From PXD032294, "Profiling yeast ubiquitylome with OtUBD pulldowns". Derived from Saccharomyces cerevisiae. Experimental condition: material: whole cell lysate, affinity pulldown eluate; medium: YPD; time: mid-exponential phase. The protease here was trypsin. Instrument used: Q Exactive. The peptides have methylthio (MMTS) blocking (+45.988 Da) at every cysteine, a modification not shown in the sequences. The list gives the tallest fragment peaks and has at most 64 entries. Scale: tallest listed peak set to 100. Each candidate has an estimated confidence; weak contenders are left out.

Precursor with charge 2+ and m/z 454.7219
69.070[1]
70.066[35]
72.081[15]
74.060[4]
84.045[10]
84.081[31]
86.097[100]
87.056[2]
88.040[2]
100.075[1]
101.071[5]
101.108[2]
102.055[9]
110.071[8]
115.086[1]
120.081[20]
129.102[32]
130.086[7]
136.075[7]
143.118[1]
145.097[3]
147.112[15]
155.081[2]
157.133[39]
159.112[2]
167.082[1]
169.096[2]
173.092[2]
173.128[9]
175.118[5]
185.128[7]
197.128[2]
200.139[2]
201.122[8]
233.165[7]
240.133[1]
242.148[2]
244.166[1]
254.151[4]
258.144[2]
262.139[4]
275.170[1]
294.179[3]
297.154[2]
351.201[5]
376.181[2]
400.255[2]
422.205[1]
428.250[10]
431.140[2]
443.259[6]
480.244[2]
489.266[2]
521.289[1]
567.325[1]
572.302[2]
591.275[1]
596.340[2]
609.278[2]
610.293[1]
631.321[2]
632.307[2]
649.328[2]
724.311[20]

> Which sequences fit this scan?
  AIDEEGFK [0.99]

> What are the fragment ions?
84.05 immonium E-H2O, 84.08 immonium K-NH3, 86.10 immonium L/I, 88.04 immonium D, 101.11 immonium K, 102.06 immonium E, 120.08 immonium F, 129.10 y1-H2O, 130.09 y1-NH3, 147.11 y1, 157.13 a2, 185.13 b2, 294.18 y2, 351.20 y3, 431.14 internal DEEG, 480.24 y4, 591.28 y5-H2O, 724.31 y6

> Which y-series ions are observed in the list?
y1, y2, y3, y4 and y6.

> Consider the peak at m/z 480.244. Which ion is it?
m/z 480.244 corresponds to y4, i.e. the last 4 residues (EGFK), charge 1+.